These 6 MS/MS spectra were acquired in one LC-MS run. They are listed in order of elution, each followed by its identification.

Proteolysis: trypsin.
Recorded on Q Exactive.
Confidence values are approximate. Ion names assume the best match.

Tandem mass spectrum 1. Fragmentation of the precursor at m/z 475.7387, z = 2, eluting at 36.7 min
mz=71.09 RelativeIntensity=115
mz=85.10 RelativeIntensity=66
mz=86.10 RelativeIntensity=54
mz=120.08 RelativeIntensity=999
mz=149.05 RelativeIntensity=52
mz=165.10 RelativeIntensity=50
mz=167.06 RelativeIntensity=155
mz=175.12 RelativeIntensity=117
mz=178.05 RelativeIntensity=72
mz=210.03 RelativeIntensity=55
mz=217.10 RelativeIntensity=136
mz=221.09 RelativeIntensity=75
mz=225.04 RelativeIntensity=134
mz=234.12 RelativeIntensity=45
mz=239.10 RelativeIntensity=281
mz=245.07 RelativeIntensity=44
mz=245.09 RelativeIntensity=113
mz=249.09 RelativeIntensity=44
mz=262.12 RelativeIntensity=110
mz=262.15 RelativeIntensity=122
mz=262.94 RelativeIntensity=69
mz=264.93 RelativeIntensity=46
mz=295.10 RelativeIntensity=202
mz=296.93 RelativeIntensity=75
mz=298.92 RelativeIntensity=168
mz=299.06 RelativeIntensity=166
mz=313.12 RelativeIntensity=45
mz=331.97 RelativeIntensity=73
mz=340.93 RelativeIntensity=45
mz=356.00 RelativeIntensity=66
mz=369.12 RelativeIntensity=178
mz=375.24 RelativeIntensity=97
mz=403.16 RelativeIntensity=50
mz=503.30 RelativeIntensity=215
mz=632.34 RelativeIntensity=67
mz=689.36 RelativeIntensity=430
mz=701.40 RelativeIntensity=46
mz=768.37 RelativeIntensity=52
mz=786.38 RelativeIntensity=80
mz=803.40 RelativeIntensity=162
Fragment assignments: 175.12 [y1] | 262.15 [y2] | 375.24 [y3] | 503.30 [y4] | 632.34 [y5] | 689.36 [y6] | 803.40 [y7] | 262.12 [b2] | 786.38 [y7-NH3] | 245.09 [b2-NH3] | 234.12 [a2] | 86.10 [imm L/I] | 120.08 [imm F]
Candidate peptides:
#1 FNGEQISR (firm)

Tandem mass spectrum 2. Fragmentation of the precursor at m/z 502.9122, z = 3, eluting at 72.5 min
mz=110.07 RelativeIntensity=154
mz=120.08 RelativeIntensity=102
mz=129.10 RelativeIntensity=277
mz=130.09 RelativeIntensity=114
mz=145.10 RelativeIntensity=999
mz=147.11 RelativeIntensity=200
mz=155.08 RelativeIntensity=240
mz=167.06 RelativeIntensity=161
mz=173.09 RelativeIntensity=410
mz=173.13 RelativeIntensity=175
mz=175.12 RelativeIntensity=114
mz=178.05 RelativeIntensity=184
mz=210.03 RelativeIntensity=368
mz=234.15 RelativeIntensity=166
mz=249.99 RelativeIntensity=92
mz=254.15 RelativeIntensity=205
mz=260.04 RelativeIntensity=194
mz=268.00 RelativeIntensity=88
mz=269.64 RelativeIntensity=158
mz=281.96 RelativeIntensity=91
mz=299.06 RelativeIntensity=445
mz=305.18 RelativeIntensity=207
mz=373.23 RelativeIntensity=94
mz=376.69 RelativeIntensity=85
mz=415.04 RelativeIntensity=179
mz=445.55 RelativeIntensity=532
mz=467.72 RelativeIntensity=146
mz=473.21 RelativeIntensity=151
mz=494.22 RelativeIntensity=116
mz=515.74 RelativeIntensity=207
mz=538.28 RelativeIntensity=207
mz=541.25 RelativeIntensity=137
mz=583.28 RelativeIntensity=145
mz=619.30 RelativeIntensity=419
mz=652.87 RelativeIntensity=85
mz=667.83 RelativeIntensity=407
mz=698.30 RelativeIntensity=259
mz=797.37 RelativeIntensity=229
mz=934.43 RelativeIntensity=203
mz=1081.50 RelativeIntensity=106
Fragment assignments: 147.11 [y1] | 234.15 [y2] | 305.18 [y3] | 583.28 [y5] | 698.30 [y6] | 797.37 [y7] | 934.43 [y8] | 467.72 [y8++] | 1081.50 [y9] | 541.25 [y9++] | 619.30 [y11++] | 667.83 [y12++] | 445.55 [y12+++] | 173.09 [b2] | 129.10 [y1-H2O] | 130.09 [y1-NH3] | 155.08 [b2-H2O] | 145.10 [a2] | 254.15 [int(PGV)] | 538.28 [int(PGVFH)] | 110.07 [imm H] | 120.08 [imm F]
Candidate peptides:
#1 TAPGVFHVDYDASK (firm)

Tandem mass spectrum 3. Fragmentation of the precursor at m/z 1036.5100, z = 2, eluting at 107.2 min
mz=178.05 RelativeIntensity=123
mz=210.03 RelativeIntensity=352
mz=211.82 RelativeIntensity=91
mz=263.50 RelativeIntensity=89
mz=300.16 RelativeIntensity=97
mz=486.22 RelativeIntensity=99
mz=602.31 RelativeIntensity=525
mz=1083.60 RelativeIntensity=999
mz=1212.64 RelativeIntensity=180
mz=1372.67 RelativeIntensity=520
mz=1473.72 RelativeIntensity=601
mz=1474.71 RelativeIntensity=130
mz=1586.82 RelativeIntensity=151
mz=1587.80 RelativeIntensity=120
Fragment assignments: 602.31 [y5] | 1083.60 [y10] | 1212.64 [y11] | 1372.67 [y12] | 1473.72 [y13] | 1586.82 [y14] | 486.22 [b5] | 300.16 [int(GEL)]
Candidate peptides:
#1 ADGELLTC[Carbamidomethyl]EPATVLPMAQR (good)

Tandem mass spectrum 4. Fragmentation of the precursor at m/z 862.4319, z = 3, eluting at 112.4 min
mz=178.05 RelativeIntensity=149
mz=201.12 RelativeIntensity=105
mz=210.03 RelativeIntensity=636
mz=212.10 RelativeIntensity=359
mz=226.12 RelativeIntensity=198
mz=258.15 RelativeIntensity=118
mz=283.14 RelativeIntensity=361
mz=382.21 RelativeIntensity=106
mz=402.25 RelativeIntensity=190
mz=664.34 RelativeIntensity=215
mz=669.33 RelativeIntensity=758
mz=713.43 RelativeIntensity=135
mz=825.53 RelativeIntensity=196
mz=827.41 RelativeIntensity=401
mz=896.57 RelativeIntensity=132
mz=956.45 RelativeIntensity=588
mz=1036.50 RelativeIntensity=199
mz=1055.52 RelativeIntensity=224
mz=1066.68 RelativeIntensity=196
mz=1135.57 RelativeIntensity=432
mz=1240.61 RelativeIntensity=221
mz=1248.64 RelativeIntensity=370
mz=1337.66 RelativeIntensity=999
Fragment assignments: 402.25 [y3] | 664.34 [y5] | 827.41 [y6] | 956.45 [y7] | 1055.52 [y8] | 1240.61 [y11] | 1337.66 [y12] | 669.33 [y12++] | 1036.50 [b10] | 1135.57 [b11] | 1248.64 [b12] | 226.12 [b3-H2O] | 212.10 [int(PGG)] | 283.14 [int(PGGA)] | 382.21 [int(PGGAV)]
Candidate peptides:
#1 ATAYETGKVDVLPGGAVEYFDVQR (good)

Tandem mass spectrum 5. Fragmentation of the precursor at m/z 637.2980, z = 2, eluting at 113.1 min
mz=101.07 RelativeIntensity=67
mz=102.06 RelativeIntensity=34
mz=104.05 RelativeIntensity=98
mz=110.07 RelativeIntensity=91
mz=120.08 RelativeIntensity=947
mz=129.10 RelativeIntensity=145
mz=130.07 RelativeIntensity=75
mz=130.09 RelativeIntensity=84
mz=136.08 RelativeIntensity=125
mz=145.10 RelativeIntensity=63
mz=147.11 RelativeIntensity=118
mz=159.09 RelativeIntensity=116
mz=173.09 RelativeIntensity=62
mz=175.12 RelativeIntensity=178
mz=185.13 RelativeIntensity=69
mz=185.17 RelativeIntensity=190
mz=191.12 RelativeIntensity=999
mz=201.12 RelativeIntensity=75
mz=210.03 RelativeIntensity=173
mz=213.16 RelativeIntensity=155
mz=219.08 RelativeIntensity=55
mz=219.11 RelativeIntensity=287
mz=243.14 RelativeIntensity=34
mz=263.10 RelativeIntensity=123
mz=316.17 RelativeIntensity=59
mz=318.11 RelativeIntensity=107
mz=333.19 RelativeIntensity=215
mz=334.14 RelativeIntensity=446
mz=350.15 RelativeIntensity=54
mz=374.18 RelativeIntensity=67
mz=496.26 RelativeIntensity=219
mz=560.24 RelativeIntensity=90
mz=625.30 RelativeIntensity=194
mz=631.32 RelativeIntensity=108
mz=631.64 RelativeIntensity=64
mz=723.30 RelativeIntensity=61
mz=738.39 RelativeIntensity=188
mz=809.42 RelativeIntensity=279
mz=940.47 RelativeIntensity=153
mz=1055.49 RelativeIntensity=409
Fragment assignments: 147.11 [y1] | 333.19 [y2] | 496.26 [y3] | 625.30 [y4] | 738.39 [y5] | 809.42 [y6] | 940.47 [y7] | 1055.49 [y8] | 219.11 [b2] | 334.14 [b3] | 129.10 [y1-H2O] | 130.09 [y1-NH3] | 191.12 [a2] | 185.13 [int(AL)] | 243.14 [int(LE)] | 263.10 [int(FD)] | 316.17 [int(MAL)] | 350.15 [int(YW)] | 102.06 [imm E] | 104.05 [imm M] | 120.08 [imm F] | 136.08 [imm Y] | 159.09 [imm W]
Candidate peptides:
#1 AFDMALEYWK (firm)

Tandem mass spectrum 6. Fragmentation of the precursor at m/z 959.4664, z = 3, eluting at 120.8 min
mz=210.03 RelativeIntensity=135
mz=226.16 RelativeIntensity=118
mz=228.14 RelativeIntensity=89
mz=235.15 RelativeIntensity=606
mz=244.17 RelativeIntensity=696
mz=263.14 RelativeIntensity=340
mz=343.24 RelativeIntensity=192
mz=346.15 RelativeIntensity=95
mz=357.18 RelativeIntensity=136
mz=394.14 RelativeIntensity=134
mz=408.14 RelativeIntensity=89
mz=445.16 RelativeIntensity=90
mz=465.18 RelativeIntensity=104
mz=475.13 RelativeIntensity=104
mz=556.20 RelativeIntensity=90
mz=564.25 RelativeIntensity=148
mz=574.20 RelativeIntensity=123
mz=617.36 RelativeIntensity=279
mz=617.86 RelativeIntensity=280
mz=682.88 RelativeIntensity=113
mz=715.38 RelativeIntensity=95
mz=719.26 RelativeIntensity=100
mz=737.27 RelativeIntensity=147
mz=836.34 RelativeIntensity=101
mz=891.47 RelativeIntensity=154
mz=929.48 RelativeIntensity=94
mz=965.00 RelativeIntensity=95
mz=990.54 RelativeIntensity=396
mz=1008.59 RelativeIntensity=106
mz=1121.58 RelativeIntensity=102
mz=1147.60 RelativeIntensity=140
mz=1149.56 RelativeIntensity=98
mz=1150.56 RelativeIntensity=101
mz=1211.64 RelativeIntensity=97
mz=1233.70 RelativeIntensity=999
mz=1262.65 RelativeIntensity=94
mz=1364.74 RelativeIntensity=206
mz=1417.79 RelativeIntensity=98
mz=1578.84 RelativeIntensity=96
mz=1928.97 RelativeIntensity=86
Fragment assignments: 244.17 [y2] | 343.24 [y3] | 1008.59 [y10] | 1233.70 [y12] | 617.36 [y12++] | 1364.74 [y13] | 682.88 [y13++] | 1578.84 [y15] | 263.14 [b2] | 737.27 [b6] | 836.34 [b7] | 226.16 [y2-H2O] | 719.26 [b6-H2O] | 235.15 [a2] | 346.15 [int(MDV)] | 394.14 [int(FMD)] | 408.14 [int(YED)] | 445.16 [int(DDDV)] | 465.18 [int(AFMD)] | 475.13 [int(EDDD)] | 617.86 [y12++ 13C]
Candidate peptides:
#1 VYEDDDVIAFMDVMPQGTGHTLVVPK (good)